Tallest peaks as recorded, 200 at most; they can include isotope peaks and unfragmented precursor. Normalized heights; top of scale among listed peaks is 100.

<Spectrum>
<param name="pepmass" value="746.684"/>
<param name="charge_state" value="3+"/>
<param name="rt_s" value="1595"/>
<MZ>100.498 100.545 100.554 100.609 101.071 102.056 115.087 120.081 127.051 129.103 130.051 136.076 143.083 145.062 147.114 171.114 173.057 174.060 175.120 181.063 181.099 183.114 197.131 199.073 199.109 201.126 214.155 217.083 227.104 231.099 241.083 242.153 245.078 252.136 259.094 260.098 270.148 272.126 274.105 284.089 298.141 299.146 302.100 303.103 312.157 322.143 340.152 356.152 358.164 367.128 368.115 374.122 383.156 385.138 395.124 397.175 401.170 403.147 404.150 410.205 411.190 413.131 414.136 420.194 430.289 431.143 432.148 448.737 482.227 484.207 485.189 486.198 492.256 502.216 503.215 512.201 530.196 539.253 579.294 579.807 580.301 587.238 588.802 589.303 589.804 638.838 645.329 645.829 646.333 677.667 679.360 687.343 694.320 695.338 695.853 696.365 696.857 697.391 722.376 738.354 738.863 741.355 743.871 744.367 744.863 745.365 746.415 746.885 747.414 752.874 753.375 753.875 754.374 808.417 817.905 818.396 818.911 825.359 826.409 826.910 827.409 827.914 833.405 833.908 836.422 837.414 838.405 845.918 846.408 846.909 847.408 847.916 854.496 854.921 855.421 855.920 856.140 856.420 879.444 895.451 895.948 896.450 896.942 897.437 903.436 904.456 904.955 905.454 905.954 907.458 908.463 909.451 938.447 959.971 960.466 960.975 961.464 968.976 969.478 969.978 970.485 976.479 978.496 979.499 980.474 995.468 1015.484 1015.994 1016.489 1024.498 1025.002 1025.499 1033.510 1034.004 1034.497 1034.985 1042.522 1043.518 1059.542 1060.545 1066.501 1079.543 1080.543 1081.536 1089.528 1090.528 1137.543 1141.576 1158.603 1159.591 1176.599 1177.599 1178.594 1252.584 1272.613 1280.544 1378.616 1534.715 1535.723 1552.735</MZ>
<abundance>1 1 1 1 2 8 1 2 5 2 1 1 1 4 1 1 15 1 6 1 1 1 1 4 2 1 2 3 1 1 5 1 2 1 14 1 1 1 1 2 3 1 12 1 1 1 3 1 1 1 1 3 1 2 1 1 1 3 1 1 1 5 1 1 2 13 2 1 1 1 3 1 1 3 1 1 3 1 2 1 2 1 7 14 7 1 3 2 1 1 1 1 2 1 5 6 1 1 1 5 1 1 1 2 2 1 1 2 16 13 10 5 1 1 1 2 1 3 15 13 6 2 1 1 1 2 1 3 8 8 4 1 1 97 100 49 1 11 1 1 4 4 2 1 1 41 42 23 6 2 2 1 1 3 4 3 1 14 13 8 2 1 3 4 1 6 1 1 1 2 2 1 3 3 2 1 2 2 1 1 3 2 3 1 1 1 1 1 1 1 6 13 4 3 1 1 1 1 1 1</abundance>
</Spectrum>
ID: GDEEVGFNTMVYAEHEVRR
Confidence in the match: confident, 99%
Molecular formula: C95H144N28O33S | Intensity explained: 74% | Source protein: 3-isopropylmalate dehydrogenase (leuB, A0A4P6HS71) | Residues: 153-171 | Order not fixed by the main ion series: G1-D2, A13-E16, V17-R18
Ions assigned:
ion	m/z
y1 +R	175.12
y3 +VR	430.29
y7++	448.74
y8 +Y	1059.54
y9 +V	1158.60
y9++	579.81
y10++ +M	645.33
y11++ +T	695.85
y12++ +N	752.87
y13++ +F	826.41
y14++ +G	854.92
y15++ +V	904.46
y16++ +E	968.98
b2 +GD	173.06
b3 +E	302.10
b4 +E	431.14
b6 +VG	587.24
y6-NH3	808.42
y7-NH3	879.44
y8-NH3	1042.52
y9-NH3	1141.58
y10-NH3	1272.61
y11-NH3++	687.34
y12-H2O++	743.87
y12-NH3++	744.37
y14-H2O++	845.92
y14-NH3++	846.41
y15-H2O++	895.45
y15-NH3++	895.95
y16-H2O++	959.97
y17-H2O++	1024.50
b3-H2O	284.09
b4-H2O	413.13
b5-H2O	512.20
a2	145.06
a3	274.11
a4	403.15
internal-DE-CO	217.08
internal-EE-CO	231.10
internal-EE-H2O	241.08
internal-DE	245.08
internal-EE	259.09
internal-EEV-H2O	340.15
internal-EEV	358.16
internal-DEE	374.12
Imm-E	102.06
Imm-F	120.08
Imm-Y	136.08
b2 13C	174.06
internal-EE 13C	260.10
b3 13C	303.10
a4 13C	404.15
b4-H2O 13C	414.14
b4 13C	432.15
y10++ 13C	645.83
y10++ 13C2	646.33
y12-NH3++ 13C	744.86
y12-NH3++ 13C2	745.37
y12++ 13C	753.38
y12++ 13C2	753.88
y12++ 13C3	754.37
y13++ 13C	826.91
y13++ 13C2	827.41
y13++ 13C3	827.91
y14-NH3++ 13C	846.91
y14-NH3++ 13C2	847.41
y14-NH3++ 13C3	847.92
y14++ 13C	855.42
y14++ 13C2	855.92
y14++ 13C3	856.42
y15-NH3++ 13C	896.45
y15++ 13C	904.96
y15++ 13C2	905.45
y15++ 13C3	905.95
y16-H2O++ 13C	960.47
y16-H2O++ 13C2	960.98
y16++ 13C	969.48
y16++ 13C2	969.98
y16++ 13C3	970.49
y17-H2O++ 13C	1025.00
y17-H2O++ 13C2	1025.50
y8-NH3 13C	1043.52
y8 13C	1060.55

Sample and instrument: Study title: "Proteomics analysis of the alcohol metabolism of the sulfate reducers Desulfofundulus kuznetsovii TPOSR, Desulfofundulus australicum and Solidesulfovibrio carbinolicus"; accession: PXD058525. Experimental condition: material: cells; genotype: wild type; treatment: electron donor: ethanol; dose: 20 mM; medium: sulfate basal medium with cobalt and vitamin B12; time: mid-exponential phase. Proteins were digested with trypsin. Fragment spectra were generated by HCD and measured on Orbitrap Exploris 480.